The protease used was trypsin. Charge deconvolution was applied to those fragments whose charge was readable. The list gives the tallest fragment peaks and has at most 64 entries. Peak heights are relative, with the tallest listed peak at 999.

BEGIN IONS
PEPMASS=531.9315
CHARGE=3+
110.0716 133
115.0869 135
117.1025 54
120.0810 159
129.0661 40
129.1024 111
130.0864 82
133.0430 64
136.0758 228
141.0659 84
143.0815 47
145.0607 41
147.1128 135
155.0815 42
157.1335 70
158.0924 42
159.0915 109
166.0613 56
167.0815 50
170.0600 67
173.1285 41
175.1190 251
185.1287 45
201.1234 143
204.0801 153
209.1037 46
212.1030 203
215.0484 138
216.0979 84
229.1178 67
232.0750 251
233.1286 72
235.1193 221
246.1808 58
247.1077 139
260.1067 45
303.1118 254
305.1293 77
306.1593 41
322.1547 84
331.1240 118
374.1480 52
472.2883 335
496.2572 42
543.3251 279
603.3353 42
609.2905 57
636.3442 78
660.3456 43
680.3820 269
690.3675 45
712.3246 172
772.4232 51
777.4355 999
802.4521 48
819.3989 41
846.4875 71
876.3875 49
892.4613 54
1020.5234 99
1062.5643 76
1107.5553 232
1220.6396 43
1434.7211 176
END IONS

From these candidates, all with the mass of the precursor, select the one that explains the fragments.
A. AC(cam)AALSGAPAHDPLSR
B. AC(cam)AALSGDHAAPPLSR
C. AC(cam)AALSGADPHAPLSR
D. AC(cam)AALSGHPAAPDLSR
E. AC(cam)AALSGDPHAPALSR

Answer C: AC(cam)AALSGADPHAPLSR.

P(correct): 0.99
Peaks accounted for: 110.0716 (imm(H)); 115.0869 (internal AA-CO); 129.0661 (internal GA); 133.0430 (imm(C(cam))); 143.0815 (internal AA); 145.0607 (internal SG); 157.1335 (internal AL-CO); 158.0924 (y1-NH3+); 173.1285 (internal LS-CO); 175.1190 (y1+); 185.1287 (internal AL); 201.1234 (internal LS); 204.0801 (a2+); 209.1037 (internal HA); 216.0979 (internal SGA); 232.0750 (b2+); 235.1193 (internal PH); 303.1118 (b3+); 331.1240 (internal SGAD); 374.1480 (b4+); 472.2883 (y4+); 543.3251 (y5+); 680.3820 (y6+); 777.4355 (y7+); 892.4613 (y8+); 1020.5234 (y10+); 1107.5553 (y11+); 1220.6396 (y12+)